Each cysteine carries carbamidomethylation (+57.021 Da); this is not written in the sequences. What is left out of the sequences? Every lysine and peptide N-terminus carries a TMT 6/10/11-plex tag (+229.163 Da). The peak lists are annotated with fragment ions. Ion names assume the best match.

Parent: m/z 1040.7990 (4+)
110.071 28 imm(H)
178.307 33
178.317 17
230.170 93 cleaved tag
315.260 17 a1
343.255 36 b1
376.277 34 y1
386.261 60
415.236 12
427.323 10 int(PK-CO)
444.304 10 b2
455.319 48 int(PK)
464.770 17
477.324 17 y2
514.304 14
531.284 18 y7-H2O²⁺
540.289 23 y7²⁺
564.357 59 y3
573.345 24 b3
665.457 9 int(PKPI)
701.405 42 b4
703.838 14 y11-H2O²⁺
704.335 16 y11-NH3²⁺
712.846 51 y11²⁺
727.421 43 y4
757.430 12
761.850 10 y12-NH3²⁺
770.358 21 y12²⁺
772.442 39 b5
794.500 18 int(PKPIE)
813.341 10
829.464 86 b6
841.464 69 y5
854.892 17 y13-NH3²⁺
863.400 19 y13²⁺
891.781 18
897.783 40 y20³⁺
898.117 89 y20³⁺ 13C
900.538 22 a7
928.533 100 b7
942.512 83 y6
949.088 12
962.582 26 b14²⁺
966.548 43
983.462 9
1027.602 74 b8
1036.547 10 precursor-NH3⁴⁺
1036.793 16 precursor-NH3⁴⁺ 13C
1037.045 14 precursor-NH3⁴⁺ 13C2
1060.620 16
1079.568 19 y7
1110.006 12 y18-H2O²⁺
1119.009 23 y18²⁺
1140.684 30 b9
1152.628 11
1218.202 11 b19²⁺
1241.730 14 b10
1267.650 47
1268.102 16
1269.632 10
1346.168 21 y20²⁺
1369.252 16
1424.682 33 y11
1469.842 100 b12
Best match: ITEQAGVVLTLDPKPIEGDWN[Deamidated]GAGCHTNYSTK
Probability correct: 99%
Formula: C175[13C]12H294N43[15N]3O58S
Precursor mass error: +4.0 ppm
Cleavages seen: 22 of 31
Measured neutral mass: 4159.167 Da

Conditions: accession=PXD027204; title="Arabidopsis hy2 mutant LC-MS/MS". The analysed material came from Arabidopsis thaliana. Sample details: strain: Col-4; material: seedlings; genotype: wild type; medium: half-strength Murashige and Skoog, 1% sucrose, agar; fraction: 5. Peptides were produced with trypsin as the protease. How were the spectra acquired? On Orbitrap Fusion Lumos, using HCD.